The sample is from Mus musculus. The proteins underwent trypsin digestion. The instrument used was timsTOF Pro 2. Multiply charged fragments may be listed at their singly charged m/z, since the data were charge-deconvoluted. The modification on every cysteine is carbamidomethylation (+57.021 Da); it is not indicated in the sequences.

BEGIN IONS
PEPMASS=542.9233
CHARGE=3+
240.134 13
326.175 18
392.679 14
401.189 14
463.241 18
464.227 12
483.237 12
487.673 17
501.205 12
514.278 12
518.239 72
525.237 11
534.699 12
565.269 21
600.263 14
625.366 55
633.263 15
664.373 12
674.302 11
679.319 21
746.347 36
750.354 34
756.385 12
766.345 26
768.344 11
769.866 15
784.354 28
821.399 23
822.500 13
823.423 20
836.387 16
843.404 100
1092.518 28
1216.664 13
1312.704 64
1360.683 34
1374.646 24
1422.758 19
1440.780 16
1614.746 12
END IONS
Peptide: GHSSLTNSPLDPNCK
ID confidence: 90%
Also possible: nothing close
Formula: C66H107N21O25S; Theoretical neutral mass: 1625.7468 Da; Precursor mass error: +0.8 ppm; Bond coverage: 4 of 14; Observed mass: 1625.748 Da; Order not fixed by the main ion series: G1-S8, P12-K15
Fragment annotation:
- y7, 843.40
- y4, 518.24
- y6, 746.35
- b8, 784.35
- b8-H2O, 766.35
- b7-H2O, 679.32
- b6-H2O, 565.27
- y5, 633.26
- b8++, 392.68
- b5-H2O, 464.23
- y4-NH3, 501.21